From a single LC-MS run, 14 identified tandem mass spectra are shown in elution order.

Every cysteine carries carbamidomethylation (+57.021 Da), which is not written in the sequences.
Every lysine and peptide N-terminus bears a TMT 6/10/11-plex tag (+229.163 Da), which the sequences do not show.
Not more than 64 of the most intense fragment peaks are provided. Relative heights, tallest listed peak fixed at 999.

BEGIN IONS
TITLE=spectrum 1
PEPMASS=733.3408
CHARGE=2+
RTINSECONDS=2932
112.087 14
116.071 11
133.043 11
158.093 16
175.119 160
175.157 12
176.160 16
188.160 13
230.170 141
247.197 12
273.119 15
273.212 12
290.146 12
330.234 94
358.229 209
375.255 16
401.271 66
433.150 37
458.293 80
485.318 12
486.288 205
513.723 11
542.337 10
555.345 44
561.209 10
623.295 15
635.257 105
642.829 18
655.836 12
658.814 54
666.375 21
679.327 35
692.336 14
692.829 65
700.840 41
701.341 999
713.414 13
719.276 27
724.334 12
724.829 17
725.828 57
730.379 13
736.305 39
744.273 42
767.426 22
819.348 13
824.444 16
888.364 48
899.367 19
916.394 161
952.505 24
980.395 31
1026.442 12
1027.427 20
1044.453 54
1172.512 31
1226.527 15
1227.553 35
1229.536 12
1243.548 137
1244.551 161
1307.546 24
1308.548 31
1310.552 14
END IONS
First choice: QQPM[Oxidation]TGQCDR (0.99)
PTMs: oxidation on M4
Monoisotopic mass: 1464.6652 Da
Mass error: +1.2 ppm
Intensity explained: 71%
Backbone bonds with an ion: 6 of 9
Protein's organism: Synechococcus elongatus
Ions assigned: imm(R-NH3) 112.09, imm(C(cam)) 133.04, y1-NH3 158.09, y1 175.12, whole tag 230.17, y2-NH3 273.12, y2 290.15, a1 330.23, b1 358.23, y3-NH3 433.15, a2 458.29, b2 486.29, a3 555.35, y4-NH3 561.21, y5 635.26, b4-CH4SO 666.38, precursor-CH4SO²⁺ 701.34, y6-NH3 719.28, precursor-H2O²⁺ 724.33, precursor-NH3²⁺ 724.83, b4 730.38, y6 736.31, b5-CH4SO 767.43, y7-CH4SO 819.35, b6-CH4SO 824.44, y8-CH4SO 916.39, b7-CH4SO 952.51, y8 980.40, y9-CH4SO 1044.45, b9-CH4SO 1227.55

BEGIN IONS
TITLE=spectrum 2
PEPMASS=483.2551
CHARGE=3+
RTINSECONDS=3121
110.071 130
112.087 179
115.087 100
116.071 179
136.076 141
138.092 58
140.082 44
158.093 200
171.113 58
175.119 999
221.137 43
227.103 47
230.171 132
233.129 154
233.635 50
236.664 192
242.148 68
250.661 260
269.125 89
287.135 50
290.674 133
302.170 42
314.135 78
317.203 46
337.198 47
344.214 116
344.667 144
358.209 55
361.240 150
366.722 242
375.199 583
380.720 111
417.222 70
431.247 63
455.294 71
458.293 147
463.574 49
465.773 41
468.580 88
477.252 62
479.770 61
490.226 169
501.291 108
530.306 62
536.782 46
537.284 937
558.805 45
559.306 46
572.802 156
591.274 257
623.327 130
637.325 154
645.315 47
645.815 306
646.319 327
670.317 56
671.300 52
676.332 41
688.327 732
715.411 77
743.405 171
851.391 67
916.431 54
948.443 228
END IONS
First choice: NRPYPTDAER (0.99)
PTMs: only the fixed ones
Monoisotopic mass: 1446.7418 Da
Mass error: +1.1 ppm
Intensity explained: 65%
Backbone bonds with an ion: 9 of 9
Protein's organism: Synechococcus elongatus
Ions assigned: imm(R-NH3) 112.09, imm(Y) 136.08, y1-NH3 158.09, y1 175.12, whole tag 230.17, b2-NH3²⁺ 242.15, b2²⁺ 250.66, y2-NH3 287.14, b3-NH3²⁺ 290.67, internal-PTD 314.14, b1 344.21, y6²⁺ 344.67, y3 375.20, b4²⁺ 380.72, internal-RPY 417.22, precursor-H2O³⁺ 477.25, b6²⁺ 479.77, y4 490.23, b7²⁺ 537.28, b8²⁺ 572.80, y5 591.27, b9²⁺ 637.33, y6-H2O 670.32, y6-NH3 671.30, y6 688.33, b4-NH3 743.41, y7 851.39, y8 948.44

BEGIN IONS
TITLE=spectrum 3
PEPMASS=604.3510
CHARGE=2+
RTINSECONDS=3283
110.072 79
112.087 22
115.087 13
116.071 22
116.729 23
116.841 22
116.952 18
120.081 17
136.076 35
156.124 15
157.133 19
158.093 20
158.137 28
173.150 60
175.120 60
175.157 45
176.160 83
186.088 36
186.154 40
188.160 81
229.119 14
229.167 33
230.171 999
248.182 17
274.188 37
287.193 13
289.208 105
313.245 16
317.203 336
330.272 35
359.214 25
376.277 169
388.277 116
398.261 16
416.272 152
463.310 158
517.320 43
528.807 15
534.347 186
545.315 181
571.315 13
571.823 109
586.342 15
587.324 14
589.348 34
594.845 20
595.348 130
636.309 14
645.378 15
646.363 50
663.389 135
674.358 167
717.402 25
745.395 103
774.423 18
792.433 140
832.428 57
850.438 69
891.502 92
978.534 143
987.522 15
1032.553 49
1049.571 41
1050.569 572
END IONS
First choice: SVEEASK (0.99)
PTMs: only the fixed ones
Monoisotopic mass: 1206.6862 Da
Mass error: +1.1 ppm
Intensity explained: 63%
Backbone bonds with an ion: 6 of 6
Protein's organism: Synechococcus elongatus
Ions assigned: internal-VE 229.12, whole tag 230.17, a1 289.21, b1 317.20, y1 376.28, a2 388.28, b2-H2O 398.26, b2 416.27, y2 463.31, a3 517.32, y3 534.35, b3 545.32, precursor-H2O²⁺ 595.35, y4-H2O 645.38, y4-NH3 646.36, y4 663.39, b4 674.36, a5 717.40, b5 745.40, y5-H2O 774.42, y5 792.43, b6 832.43, y6 891.50

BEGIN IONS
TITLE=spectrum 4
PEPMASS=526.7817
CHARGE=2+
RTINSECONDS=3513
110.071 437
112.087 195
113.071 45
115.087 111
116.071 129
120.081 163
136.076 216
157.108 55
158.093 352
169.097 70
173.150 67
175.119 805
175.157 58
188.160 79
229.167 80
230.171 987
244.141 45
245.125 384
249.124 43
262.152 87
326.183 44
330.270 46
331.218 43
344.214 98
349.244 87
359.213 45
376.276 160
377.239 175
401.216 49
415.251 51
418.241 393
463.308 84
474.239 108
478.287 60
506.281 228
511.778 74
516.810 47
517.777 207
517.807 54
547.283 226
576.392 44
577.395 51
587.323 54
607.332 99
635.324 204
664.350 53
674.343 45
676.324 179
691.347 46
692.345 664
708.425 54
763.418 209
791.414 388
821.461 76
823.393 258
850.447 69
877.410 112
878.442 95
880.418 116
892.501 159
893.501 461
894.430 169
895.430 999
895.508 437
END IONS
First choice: FEEGVSR (0.99)
PTMs: only the fixed ones
Monoisotopic mass: 1051.5501 Da
Mass error: -1.2 ppm
Intensity explained: 55%
Backbone bonds with an ion: 6 of 6
Protein's organism: Synechococcus elongatus
Ions assigned: imm(R-NH3) 112.09, imm(F) 120.08, y1-H2O 157.11, y1-NH3 158.09, y1 175.12, whole tag 230.17, y2-H2O 244.14, y2-NH3 245.13, y2 262.15, a1 349.24, b1 377.24, y4-NH3 401.22, y4 418.24, a2 478.29, b2 506.28, precursor-H2O²⁺ 517.78, y5 547.28, a3 607.33, b3 635.32, a4 664.35, y6 676.32, b4 692.35, a5 763.42, b5 791.41, a6 850.45, b6 878.44

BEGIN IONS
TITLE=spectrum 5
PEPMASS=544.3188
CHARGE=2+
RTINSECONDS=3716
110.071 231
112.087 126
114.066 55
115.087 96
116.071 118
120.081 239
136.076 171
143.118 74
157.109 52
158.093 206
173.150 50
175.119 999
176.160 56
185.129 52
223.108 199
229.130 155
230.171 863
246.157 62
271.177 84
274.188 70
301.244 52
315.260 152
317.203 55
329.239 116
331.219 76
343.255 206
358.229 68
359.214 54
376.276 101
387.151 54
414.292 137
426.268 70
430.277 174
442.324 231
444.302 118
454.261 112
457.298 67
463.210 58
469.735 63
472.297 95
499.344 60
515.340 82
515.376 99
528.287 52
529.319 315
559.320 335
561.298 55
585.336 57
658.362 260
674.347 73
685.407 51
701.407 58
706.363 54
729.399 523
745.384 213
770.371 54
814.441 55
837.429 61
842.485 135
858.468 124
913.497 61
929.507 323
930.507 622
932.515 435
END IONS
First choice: LADEAIAR (0.99)
PTMs: only the fixed ones
Monoisotopic mass: 1086.6236 Da
Mass error: -0.5 ppm
Intensity explained: 50%
Backbone bonds with an ion: 7 of 7
Protein's organism: Synechococcus elongatus
Ions assigned: imm(R-NH3) 112.09, y1-H2O 157.11, y1-NH3 158.09, y1 175.12, y2-NH3 229.13, whole tag 230.17, y2 246.16, a1 315.26, b1 343.26, internal-ADEA 387.15, b2 414.29, y4 430.28, b3 529.32, y5 559.32, b4 658.36, y6 674.35, a5 701.41, b5 729.40, y7 745.38, b6 842.49

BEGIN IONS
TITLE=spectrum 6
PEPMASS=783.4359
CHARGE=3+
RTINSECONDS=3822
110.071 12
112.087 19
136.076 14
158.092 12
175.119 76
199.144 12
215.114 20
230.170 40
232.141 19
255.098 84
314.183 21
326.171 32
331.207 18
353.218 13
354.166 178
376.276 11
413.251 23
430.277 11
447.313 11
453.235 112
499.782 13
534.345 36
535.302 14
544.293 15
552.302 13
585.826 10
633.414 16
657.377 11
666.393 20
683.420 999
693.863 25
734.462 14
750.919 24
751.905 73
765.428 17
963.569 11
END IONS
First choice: RGQIEGQATTNGTATVSAK (0.90)
PTMs: only the fixed ones
Monoisotopic mass: 2347.2861 Da
Mass error: -0.1 ppm
Intensity explained: 10%
Backbone bonds with an ion: 9 of 18
Protein's organism: Synechococcus elongatus
Ions assigned: imm(R-NH3) 112.09, whole tag 230.17, y1 376.28, y2 447.31, b7²⁺ 499.78, y3 534.35, b8²⁺ 535.30, b9²⁺ 585.83, y4 633.41, y5 734.46, y8 963.57

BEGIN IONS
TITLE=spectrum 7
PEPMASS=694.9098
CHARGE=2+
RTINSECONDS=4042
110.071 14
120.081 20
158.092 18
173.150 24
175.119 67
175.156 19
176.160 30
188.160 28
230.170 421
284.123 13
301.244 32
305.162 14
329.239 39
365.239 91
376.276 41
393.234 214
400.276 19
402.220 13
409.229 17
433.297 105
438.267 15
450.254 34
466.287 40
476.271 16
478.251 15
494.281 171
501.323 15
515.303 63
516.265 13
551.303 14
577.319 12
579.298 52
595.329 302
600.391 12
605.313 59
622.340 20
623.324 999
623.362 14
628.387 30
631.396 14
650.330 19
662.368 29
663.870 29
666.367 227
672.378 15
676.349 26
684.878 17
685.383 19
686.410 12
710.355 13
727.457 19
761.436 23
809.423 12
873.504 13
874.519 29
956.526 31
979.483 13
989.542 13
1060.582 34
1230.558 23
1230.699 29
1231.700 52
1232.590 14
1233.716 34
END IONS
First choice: VADLVNDGK (0.90)
PTMs: only the fixed ones
Monoisotopic mass: 1387.8077 Da
Mass error: -1.9 ppm
Intensity explained: 24%
Backbone bonds with an ion: 7 of 8
Ions assigned: whole tag 230.17, a1 301.24, b1 329.24, y1 376.28, b2 400.28, y2 433.30, b3 515.30, a4 600.39, b4 628.39, y4 662.37, b5 727.46, y5 761.44, y6 874.52, b7 956.53, y7 989.54, y8 1060.58

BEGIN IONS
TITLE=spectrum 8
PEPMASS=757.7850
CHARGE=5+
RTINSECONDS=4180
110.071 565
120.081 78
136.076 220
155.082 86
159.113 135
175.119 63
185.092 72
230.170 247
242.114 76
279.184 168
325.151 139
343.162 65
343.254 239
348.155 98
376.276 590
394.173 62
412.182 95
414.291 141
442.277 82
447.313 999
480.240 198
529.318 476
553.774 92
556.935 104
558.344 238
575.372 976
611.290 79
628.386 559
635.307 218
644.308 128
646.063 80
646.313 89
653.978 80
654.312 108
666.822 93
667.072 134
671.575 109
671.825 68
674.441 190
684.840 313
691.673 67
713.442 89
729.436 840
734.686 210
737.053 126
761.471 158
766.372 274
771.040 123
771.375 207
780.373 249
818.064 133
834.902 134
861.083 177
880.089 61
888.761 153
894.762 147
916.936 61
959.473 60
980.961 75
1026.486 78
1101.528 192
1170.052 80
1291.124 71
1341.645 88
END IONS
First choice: RSQNEDFYVYHYQLEHLETPSGTSVQAK (0.99)
PTMs: only the fixed ones
Monoisotopic mass: 3783.8898 Da
Mass error: -0.3 ppm
Intensity explained: 61%
Backbone bonds with an ion: 19 of 27
Ions assigned: imm(H) 110.07, imm(F) 120.08, imm(Y) 136.08, internal-PS 185.09, whole tag 230.17, internal-PSG 242.11, internal-TPSG 343.16, y1 376.28, y2 447.31, b6²⁺ 480.24, b7²⁺ 553.77, b11³⁺ 556.94, y3-NH3 558.34, y3 575.37, b12³⁺ 611.29, b8²⁺ 635.31, b13³⁺ 653.98, b13³⁺ 13C 654.31, y4 674.44, b9²⁺ 684.84, b14³⁺ 691.67, b15³⁺ 734.69, y5 761.47, b10²⁺ 766.37, b16³⁺ 780.37, b17³⁺ 818.06, b11²⁺ 834.90, b18³⁺ 861.08, b19³⁺ 894.76, b6 959.47, b15²⁺ 1101.53, b16²⁺ 1170.05, b18²⁺ 1291.12, b19²⁺ 1341.65

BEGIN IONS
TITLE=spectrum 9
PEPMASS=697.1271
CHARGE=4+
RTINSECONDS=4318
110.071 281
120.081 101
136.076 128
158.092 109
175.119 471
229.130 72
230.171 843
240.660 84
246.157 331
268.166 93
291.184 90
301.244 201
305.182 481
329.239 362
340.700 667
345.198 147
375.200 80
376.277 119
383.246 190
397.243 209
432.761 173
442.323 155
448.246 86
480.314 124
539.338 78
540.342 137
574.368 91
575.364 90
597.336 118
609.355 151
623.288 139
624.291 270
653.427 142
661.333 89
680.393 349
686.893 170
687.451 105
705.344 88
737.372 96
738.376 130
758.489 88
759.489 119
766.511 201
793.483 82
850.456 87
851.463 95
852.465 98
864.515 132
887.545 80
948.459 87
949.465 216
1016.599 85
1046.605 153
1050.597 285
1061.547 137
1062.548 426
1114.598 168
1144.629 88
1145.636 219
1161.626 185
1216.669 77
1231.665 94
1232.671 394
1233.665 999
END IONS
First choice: LHEAIAVQLNDTHPSVAVPELM[Oxidation]R (0.90)
PTMs: oxidation on M22
Monoisotopic mass: 2784.4795 Da
Mass error: -0.1 ppm
Intensity explained: 43%
Backbone bonds with an ion: 9 of 22
Ions assigned: imm(H) 110.07, y1-NH3 158.09, y1 175.12, whole tag 230.17, b2²⁺ 240.66, internal-AVP 268.17, b3²⁺ 305.18, b4²⁺ 340.70, b5²⁺ 397.24, b6²⁺ 432.76, b2 480.31, y5-CH4SO 597.34, b3 609.36, y5 661.33, b4 680.39, b5 793.48, b6 864.52, y10-CH4SO 1050.60, y10 1114.60, b21²⁺ 1232.67

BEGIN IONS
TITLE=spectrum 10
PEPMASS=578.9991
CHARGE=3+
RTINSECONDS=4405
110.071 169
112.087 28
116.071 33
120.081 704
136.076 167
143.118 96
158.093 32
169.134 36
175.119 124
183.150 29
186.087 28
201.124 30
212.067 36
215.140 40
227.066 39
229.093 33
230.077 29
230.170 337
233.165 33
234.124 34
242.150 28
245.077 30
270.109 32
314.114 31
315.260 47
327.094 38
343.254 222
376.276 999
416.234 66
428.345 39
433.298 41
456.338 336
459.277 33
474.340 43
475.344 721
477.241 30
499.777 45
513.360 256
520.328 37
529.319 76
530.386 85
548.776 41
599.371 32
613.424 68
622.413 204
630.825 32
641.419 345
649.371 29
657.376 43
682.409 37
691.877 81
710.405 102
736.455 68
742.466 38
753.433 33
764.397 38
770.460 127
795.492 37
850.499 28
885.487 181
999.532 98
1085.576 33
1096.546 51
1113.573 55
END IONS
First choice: LLGQEDNNFVK (0.99)
PTMs: only the fixed ones
Monoisotopic mass: 1733.9718 Da
Mass error: +2.1 ppm
Intensity explained: 73%
Backbone bonds with an ion: 10 of 10
Ions assigned: imm(F) 120.08, internal-GQ-CO 158.09, internal-GQ 186.09, internal-ED-H2O 227.07, internal-NN 229.09, internal-DN 230.08, whole tag 230.17, internal-ED 245.08, a1 315.26, b1 343.25, y1 376.28, a2 428.35, b2 456.34, y2 475.34, b3 513.36, a4 613.42, y3 622.41, b4 641.42, y4 736.46, a5 742.47, b5-NH3 753.43, b5 770.46, y5 850.50, b6 885.49, b7 999.53, a8 1085.58, b8-NH3 1096.55, b8 1113.57

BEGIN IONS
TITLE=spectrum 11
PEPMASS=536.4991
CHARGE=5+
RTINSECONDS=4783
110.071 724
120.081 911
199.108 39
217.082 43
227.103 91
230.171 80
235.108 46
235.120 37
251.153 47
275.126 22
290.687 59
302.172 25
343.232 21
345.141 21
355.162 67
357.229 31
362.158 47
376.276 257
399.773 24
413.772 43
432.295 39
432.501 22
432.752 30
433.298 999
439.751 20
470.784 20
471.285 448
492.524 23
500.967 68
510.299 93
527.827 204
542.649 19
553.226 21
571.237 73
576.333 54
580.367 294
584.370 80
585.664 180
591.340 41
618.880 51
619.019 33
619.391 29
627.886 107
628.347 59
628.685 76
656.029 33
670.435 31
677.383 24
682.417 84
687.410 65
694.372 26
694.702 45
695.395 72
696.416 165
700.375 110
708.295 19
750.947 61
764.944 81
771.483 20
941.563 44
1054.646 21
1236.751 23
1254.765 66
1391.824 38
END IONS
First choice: RDVLIDLLSHHPEQTDFGK (0.99)
PTMs: only the fixed ones
Monoisotopic mass: 2677.4593 Da
Mass error: -0.1 ppm
Intensity explained: 88%
Backbone bonds with an ion: 16 of 18
Protein's organism: Synechococcus elongatus
Ions assigned: imm(H) 110.07, imm(F) 120.08, internal-PE-CO 199.11, internal-TD 217.08, internal-PE 227.10, whole tag 230.17, internal-HP 235.12, b2²⁺ 251.15, internal-HH 275.13, y3²⁺ 290.69, internal-QTD 345.14, internal-PEQ 355.16, b4²⁺ 357.23, internal-SHH 362.16, y1 376.28, b5²⁺ 413.77, y2 433.30, b6²⁺ 471.29, b11³⁺ 510.30, b7²⁺ 527.83, b12³⁺ 542.65, internal-PEQTD 571.24, y3 580.37, b8²⁺ 584.37, b13³⁺ 585.66, b9-H2O²⁺ 618.88, b9-H2O²⁺ 13C 619.39, b9²⁺ 627.89, b14³⁺ 628.35, b14³⁺ 13C 628.69, y4-H2O 677.38, b10-H2O²⁺ 687.41, y4 695.40, b10²⁺ 696.42, b16³⁺ 700.38, b11²⁺ 764.94, b6 941.56, b7 1054.65, b9-H2O 1236.75, b9 1254.77, b10 1391.82

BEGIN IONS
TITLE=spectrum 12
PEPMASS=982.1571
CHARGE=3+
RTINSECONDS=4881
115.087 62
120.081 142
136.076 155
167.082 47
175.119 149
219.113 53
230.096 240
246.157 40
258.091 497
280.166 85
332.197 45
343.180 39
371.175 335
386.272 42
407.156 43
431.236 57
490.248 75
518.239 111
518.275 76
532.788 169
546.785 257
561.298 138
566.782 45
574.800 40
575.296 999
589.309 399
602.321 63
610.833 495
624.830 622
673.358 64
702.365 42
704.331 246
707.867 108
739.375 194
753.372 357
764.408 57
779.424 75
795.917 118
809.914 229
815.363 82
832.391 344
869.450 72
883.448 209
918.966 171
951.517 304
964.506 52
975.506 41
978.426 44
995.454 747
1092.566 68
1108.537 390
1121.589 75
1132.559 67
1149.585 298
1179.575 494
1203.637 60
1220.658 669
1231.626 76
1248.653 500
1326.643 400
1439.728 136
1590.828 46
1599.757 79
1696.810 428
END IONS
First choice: RTYEQGQGVPCLFAIYQDASGQAR (0.99)
PTMs: only the fixed ones
Monoisotopic mass: 2943.4500 Da
Mass error: -0.2 ppm
Intensity explained: 83%
Backbone bonds with an ion: 18 of 23
Ions assigned: imm(F) 120.08, imm(Y) 136.08, y1 175.12, internal-FA 219.11, internal-PC-CO 230.10, y2 246.16, internal-PC 258.09, internal-LFA 332.20, internal-PCL 371.18, b1 386.27, internal-YQD 407.16, y4 431.24, internal-PCLF 518.24, b7²⁺ 546.79, b8-NH3²⁺ 566.78, b8²⁺ 575.30, y6 589.31, b9²⁺ 624.83, b10²⁺ 673.36, internal-PCLFAI 702.37, y7 704.33, b11²⁺ 753.37, b4 779.42, b12²⁺ 809.91, y8-NH3 815.36, y8 832.39, b13²⁺ 883.45, b14²⁺ 918.97, b6 964.51, b15²⁺ 975.51, y9-NH3 978.43, y9 995.45, b7 1092.57, y10 1108.54, a8 1121.59, b8-NH3 1132.56, b8 1149.59, y11 1179.58, a9 1220.66, b9-NH3 1231.63, b9 1248.65, y12 1326.64, y13 1439.73, y14 1599.76, y15 1696.81

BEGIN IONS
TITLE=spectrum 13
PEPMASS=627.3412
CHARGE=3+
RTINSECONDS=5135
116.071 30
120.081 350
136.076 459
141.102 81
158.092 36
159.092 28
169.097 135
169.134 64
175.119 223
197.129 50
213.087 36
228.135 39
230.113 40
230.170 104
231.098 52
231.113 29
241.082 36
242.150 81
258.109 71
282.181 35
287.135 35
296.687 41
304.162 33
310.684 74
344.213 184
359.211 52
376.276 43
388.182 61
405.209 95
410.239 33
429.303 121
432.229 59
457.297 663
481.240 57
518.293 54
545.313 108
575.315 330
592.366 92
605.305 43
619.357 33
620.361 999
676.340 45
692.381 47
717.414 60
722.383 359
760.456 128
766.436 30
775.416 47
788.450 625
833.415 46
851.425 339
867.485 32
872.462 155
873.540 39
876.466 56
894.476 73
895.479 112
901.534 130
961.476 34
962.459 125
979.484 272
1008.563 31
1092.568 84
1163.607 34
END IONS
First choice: NLYPALQEFGLTER (0.99)
PTMs: only the fixed ones
Monoisotopic mass: 1879.0043 Da
Mass error: -1.3 ppm
Intensity explained: 83%
Backbone bonds with an ion: 13 of 13
Ions assigned: imm(F) 120.08, imm(Y) 136.08, internal-PA-CO 141.10, y1-NH3 158.09, internal-PA 169.10, y1 175.12, internal-TE-H2O 213.09, internal-QE-CO 230.11, whole tag 230.17, internal-TE 231.10, internal-LQ 242.15, internal-QE 258.11, internal-PAL 282.18, y2-NH3 287.14, y2 304.16, b1 344.21, y3-NH3 388.18, y3 405.21, internal-PALQ 410.24, a2 429.30, b2 457.30, y8-H2O²⁺ 481.24, y4 518.29, y5 575.32, a3 592.37, b3 620.36, b4 717.41, y6 722.38, a5 760.46, b5 788.45, y7-H2O 833.42, y7 851.43, a6 873.54, b6 901.53, y8-H2O 961.48, y8-NH3 962.46, y8 979.48, y9 1092.57, y10 1163.61
Probable second peptide in the scan: SDLFTTIPVAPEGFR (3+, m/z 627.01): b2 432.23, b3 545.31, y5 605.31, y6 676.34, b4 692.38, y7 775.42, y8 872.46, b6 894.48

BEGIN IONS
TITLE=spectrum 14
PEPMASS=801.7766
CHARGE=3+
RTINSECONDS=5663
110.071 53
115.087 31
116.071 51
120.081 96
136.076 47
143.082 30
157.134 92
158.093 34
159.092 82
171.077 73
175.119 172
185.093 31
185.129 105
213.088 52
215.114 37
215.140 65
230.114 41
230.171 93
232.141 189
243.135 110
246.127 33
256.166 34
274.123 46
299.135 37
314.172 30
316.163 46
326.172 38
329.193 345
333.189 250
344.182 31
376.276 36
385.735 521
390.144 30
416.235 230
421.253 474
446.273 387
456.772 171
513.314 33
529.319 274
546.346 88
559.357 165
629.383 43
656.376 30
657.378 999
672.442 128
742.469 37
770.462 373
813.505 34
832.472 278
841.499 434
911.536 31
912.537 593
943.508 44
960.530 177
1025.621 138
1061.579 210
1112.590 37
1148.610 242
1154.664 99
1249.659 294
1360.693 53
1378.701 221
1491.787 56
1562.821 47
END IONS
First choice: ADIQLAALETSTQCLILTGR (0.99)
PTMs: only the fixed ones
Monoisotopic mass: 2402.3042 Da
Mass error: +1.6 ppm
Intensity explained: 76%
Backbone bonds with an ion: 18 of 19
Protein's organism: Synechococcus elongatus
Ions assigned: internal-AA-CO 115.09, internal-AA 143.08, internal-LA-CO 157.13, y1-NH3 158.09, y1 175.12, internal-LA 185.13, y2-NH3 215.11, internal-LT 215.14, internal-TQ 230.11, whole tag 230.17, y2 232.14, internal-LE 243.14, internal-CL-CO 246.13, internal-LAA 256.17, internal-CL 274.12, internal-ALE 314.17, y3-NH3 316.16, internal-LET-H2O 326.17, y3 333.19, internal-LET 344.18, internal-TQC 390.14, b2 416.24, y4 446.27, b3 529.32, y5 559.36, a4 629.38, b4 657.38, y6 672.44, a5 742.47, b5 770.46, a6 813.51, y7 832.47, b6 841.50, b7 912.54, y8-NH3 943.51, y8 960.53, b8 1025.62, y9 1061.58, y10 1148.61, b9 1154.66, y11 1249.66, y12-H2O 1360.69, y12 1378.70, y13 1491.79, y14 1562.82

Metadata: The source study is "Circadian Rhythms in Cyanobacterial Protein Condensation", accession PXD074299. Sample origin: Synechococcus elongatus PCC 7942 = FACHB-805. The sample: strain: PCC 7942; time: dawn; extract: soluble supernatant fraction. The proteins underwent trypsin digestion. Acquired on Orbitrap Fusion Lumos with HCD.